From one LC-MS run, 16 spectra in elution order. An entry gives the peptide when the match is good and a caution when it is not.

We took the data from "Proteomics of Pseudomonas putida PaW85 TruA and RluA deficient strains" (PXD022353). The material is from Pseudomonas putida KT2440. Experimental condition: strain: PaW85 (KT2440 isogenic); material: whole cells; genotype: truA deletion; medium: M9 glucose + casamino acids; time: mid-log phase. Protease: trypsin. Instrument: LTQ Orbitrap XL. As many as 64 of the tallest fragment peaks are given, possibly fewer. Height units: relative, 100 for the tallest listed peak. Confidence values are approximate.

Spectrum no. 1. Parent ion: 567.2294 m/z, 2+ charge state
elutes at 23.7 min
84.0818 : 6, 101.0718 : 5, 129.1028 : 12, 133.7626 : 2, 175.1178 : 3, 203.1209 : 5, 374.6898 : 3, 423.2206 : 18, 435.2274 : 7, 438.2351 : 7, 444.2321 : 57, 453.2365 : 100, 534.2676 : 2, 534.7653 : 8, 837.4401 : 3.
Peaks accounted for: none
Best hit: unidentified

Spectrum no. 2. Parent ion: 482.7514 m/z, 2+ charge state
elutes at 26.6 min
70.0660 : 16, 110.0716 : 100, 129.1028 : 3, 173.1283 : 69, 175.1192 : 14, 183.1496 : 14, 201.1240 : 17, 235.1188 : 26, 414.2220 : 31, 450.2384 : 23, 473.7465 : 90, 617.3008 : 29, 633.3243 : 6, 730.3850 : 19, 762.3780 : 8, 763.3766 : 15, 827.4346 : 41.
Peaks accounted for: 70.0660 [immonium P]; 110.0716 [immonium H]; 175.1192 [y1]; 235.1188 [b2]; 414.2220 [y7++]; 473.7465 [p-H2O++]; 617.3008 [y5]; 730.3850 [y6]; 827.4346 [y7]
Best hit: HPINAQER
Estimated confidence: 85%
Could also be: other (confidence 15%)
Modified residues: none; Chemical formula: C40H65N15O13; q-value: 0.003; Protein match: tRNA uridine(34) hydroxylase (trhO, Q88M17); Order not fixed by the main ion series: N4-E7

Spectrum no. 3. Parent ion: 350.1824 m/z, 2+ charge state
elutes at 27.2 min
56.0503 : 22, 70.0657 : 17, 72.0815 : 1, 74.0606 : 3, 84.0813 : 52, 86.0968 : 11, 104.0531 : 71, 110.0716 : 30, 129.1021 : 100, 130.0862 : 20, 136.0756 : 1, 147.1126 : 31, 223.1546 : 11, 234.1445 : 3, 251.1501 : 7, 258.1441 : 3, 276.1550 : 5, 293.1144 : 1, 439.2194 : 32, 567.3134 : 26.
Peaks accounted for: 84.0813 [immonium K-NH3]; 86.0968 [immonium L/I]; 104.0531 [immonium M]; 110.0716 [immonium H]; 129.1021 [y1-H2O]; 130.0862 [y1-NH3]; 147.1126 [y1]; 223.1546 [a2]; 251.1501 [b2]; 439.2194 [b4]
Best hit: HLMGGGK
Estimated confidence: 50%
Could also be: other (confidence 50%)

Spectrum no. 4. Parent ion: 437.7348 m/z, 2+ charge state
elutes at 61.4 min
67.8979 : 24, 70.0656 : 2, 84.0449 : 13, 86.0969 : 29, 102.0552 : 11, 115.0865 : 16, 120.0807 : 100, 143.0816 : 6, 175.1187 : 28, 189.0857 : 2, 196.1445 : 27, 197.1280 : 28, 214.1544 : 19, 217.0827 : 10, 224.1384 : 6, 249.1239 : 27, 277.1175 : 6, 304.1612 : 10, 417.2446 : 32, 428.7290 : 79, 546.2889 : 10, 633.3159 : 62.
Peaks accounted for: 84.0449 [immonium E-H2O]; 86.0969 [immonium L/I]; 102.0552 [immonium E]; 175.1187 [y1]; 189.0857 [int(SE-CO)]; 214.1544 [a2]; 217.0827 [int(SE)]; 224.1384 [b2-H2O]; 304.1612 [y2]; 417.2446 [y3]; 428.7290 [p-H2O++]; 546.2889 [y4]; 633.3159 [y5]
Best hit: QLSELER
Estimated confidence: 90%
Could also be: none close
Modified residues: none; Chemical formula: C36H63N11O14; Order not fixed by the main ion series: Q1-L2

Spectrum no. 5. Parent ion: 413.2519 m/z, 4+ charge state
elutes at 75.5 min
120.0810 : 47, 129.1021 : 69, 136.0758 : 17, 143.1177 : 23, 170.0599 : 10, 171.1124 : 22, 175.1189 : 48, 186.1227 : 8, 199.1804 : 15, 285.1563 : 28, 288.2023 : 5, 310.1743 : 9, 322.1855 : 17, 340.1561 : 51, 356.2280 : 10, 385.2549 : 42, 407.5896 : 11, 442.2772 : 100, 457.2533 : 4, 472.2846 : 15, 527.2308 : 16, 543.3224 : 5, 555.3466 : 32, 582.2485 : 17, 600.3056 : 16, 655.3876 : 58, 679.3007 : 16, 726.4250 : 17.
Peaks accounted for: 120.0810 [immonium F]; 175.1189 [y1]; 288.2023 [y2]; 356.2280 [b4]; 385.2549 [y3]
Best hit: KVGATIFHLQVAPLR
Estimated confidence: 85%
Could also be: other (confidence 15%)
Modified residues: none; Chemical formula: C77H128N22O18; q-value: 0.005; Protein match: Uncharacterized protein (IR015_01370, A0AAW4BP30); Order not fixed by the main ion series: K1-A4, T5-A12

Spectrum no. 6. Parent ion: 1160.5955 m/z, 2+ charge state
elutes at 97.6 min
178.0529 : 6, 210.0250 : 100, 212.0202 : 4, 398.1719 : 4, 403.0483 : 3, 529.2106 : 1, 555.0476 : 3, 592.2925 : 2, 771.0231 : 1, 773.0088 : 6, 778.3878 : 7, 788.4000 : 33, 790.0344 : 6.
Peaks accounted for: none
Best hit: not identified

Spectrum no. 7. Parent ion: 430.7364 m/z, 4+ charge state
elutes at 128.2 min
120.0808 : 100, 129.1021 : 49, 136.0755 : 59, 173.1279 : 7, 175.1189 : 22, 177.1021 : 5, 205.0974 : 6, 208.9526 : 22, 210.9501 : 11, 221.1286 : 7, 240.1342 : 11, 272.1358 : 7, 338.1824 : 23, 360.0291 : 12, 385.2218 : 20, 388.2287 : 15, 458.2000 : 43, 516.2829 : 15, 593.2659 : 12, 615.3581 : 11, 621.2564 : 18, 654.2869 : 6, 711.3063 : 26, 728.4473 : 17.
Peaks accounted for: 120.0808 [b2-H2O++]; 175.1189 [y1]; 240.1342 [b2-NH3]; 272.1358 [y2-NH3]; 385.2218 [b3]; 516.2829 [y4]; 615.3581 [y5]
Best hit: KQQLPSGHQTVINNR
Estimated confidence: 90%
Could also be: RDEGYIEKLVQVNR at M+1 (confidence 5%)
More than one peptide fits the precursor and some of the fragments.
Modified residues: none; Chemical formula: C72H122N26O23; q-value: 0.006; Protein match: Restriction endonuclease (M8C81_05920, A0AAW5HEZ2); Order not fixed by the main ion series: K1-Q3, L4-T10, I12-N14

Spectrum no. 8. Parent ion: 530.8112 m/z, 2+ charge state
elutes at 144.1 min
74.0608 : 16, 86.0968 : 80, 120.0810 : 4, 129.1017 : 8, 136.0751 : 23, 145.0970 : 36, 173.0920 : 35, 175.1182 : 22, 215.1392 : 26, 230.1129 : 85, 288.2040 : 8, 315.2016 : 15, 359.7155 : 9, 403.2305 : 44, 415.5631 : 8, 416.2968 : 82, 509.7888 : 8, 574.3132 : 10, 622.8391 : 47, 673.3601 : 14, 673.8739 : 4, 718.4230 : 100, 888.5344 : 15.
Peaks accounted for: 74.0608 [a1]; 86.0968 [immonium L/I]; 120.0810 [immonium F]; 145.0970 [a2]; 173.0920 [b2]; 175.1182 [y1]; 230.1129 [b3]; 359.7155 [y6++]; 718.4230 [y6]; 888.5344 [y8]
Best hit: TAGLPTVFVR
Estimated confidence: 75%
Could also be: other (confidence 25%)

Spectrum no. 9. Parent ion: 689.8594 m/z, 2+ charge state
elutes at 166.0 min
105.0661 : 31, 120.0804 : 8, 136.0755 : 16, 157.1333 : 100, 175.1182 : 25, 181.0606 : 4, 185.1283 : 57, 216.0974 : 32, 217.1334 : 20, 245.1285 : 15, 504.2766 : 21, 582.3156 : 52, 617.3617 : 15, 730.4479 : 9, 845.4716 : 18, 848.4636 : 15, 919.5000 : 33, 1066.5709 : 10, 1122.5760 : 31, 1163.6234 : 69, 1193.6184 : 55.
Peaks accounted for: 120.0804 [immonium F]; 175.1182 [y1]; 216.0974 [b2]; 217.1334 [int(PF-CO)]; 245.1285 [int(PF)]; 582.3156 [y10++]; 848.4636 [y7]; 919.5000 [y8]; 1066.5709 [y9]; 1163.6234 [y10]
Best hit: SQPFAC[Carbamidomethyl]SLLLSR
Estimated confidence: 90%
Could also be: none close
Modified residues: carbamidomethylation on C6; Chemical formula: C60H99N17O18S; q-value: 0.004; Protein match: Exonuclease (PP_4768, Q88DQ5); Order not fixed by the main ion series: S1-Q2, C6-S11
Probable co-eluting peptide: AIAGGYDLITLDR (2+), giving 185.1283 [b2]; 504.2766 [y4]; 617.3617 [y5]; 730.4479 [y6]; 845.4716 [y7]; 1122.5760 [y10]; 1193.6184 [y11]

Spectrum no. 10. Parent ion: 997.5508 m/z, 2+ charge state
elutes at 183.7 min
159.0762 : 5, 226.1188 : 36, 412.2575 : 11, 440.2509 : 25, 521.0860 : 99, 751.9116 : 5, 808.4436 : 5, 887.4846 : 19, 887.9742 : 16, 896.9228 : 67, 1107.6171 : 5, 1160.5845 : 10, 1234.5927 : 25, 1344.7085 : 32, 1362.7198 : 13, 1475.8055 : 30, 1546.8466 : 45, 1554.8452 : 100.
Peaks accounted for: 159.0762 [int(TG)]; 226.1188 [int(GPA)]; 440.2509 [b5]; 808.4436 [b16-H2O++]; 887.4846 [b18-H2O++]; 887.9742 [b18-NH3++]; 1160.5845 [y11]; 1344.7085 [y13]; 1362.7198 [b13]; 1475.8055 [b14]; 1546.8466 [b15]; 1554.8452 [y15]
Best hit: LTGPAPLALERQDLASASAL
Estimated confidence: 90%
Could also be: none close
Modified residues: none; Chemical formula: C87H148N24O29; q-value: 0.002; Protein match: Pyrimidine operon regulatory protein/uracil phosphoribosyltransferase (pyrR, Q88D31); Order not fixed by the main ion series: L1-A5, P6-L7, A8-L9, E10-D13, S16-L20

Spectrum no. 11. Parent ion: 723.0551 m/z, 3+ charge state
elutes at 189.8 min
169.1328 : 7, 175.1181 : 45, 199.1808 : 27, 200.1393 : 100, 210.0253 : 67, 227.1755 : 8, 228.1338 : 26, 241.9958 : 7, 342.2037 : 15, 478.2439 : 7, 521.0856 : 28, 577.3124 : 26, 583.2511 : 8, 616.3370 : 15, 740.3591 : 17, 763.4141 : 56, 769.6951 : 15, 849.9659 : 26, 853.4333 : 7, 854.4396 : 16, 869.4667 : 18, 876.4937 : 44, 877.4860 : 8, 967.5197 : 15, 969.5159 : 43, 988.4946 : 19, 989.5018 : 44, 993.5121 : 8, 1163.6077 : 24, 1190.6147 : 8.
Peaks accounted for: 175.1181 [y1]; 616.3370 [y5]; 763.4141 [y6]; 869.4667 [b9]; 876.4937 [y7]
Best hit: KGPVIASTDYMKLFAEQIR
Estimated confidence: 45%
Could also be: KGPVIASTDYMKIFAEQIR (confidence 45%)
Mass alone cannot separate the I and L versions.

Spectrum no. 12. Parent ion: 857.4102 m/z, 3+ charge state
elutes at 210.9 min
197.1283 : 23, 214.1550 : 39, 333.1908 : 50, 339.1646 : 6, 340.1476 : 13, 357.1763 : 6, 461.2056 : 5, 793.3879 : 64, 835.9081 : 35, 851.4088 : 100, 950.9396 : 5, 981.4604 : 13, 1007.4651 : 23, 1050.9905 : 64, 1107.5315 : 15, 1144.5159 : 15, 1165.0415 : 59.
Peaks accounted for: 214.1550 [a2]; 333.1908 [y2]; 339.1646 [b3-H2O]; 340.1476 [b3-NH3]; 357.1763 [b3]; 461.2056 [int(PYAE)]; 793.3879 [y6]; 835.9081 [y14++]; 851.4088 [p-H2O+++]; 950.9396 [y16++]; 981.4604 [y8]; 1007.4651 [y17++]; 1050.9905 [y18++]; 1107.5315 [y19++]; 1144.5159 [y9]; 1165.0415 [y20++]
Best hit: QLDLSLDDAREAVYGMPYAEWK
Estimated confidence: 60%
Could also be: QIDLSLDDAREAVYGMPYAEWK (confidence 25%); QVELSLDDAREAVYGMPYAEWK (confidence 5%)

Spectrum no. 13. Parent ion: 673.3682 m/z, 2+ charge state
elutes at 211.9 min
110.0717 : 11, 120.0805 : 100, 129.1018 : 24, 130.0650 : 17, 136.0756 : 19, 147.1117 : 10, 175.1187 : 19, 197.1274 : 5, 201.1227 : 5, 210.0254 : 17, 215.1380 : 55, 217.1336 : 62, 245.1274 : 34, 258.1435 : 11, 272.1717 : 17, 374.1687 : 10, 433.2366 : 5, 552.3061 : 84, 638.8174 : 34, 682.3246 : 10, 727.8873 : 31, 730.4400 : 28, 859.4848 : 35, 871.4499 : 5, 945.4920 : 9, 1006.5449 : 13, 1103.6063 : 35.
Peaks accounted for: 120.0805 [immonium F]; 129.1018 [y1-H2O]; 147.1117 [y1]; 215.1380 [a2]; 217.1336 [int(PF-CO)]; 245.1274 [int(PF)]; 374.1687 [int(PFE)]; 433.2366 [y5]; 552.3061 [y11++]; 730.4400 [y8]; 859.4848 [y9]; 1006.5449 [y10]; 1103.6063 [y11]
Best hit: EIPFEALIAASGK
Estimated confidence: 90%
Could also be: none close
Modified residues: none; Chemical formula: C62H100N14O19; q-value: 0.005; Protein match: 2-aminoethylphosphonate--pyruvate transaminase (phnW, Q88KT0); Order not fixed by the main ion series: E1-I2, A6-I8, A9-G12

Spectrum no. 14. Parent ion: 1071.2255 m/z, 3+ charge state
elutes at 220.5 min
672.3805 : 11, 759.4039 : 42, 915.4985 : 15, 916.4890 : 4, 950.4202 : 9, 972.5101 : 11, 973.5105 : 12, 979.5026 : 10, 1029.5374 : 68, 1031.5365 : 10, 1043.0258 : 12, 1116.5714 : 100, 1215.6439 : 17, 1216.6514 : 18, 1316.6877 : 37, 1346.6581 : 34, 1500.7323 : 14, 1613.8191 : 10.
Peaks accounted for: none
Best hit: not identified

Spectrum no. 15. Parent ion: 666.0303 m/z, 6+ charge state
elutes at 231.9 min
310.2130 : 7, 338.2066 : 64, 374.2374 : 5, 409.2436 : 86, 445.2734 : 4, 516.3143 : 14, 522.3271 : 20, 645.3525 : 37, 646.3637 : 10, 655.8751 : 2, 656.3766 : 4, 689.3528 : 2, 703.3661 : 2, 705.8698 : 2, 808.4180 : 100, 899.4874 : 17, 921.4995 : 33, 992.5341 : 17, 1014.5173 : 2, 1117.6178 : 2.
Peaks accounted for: none
Best hit: no peptide assigned

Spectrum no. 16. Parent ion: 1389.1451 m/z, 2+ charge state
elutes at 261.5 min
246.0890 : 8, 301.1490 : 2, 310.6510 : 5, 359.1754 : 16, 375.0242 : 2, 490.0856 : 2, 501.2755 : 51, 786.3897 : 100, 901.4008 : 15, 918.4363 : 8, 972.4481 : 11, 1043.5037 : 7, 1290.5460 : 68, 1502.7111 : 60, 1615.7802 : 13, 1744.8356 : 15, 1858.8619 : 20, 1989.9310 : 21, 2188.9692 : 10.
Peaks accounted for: none
Best hit: no reliable match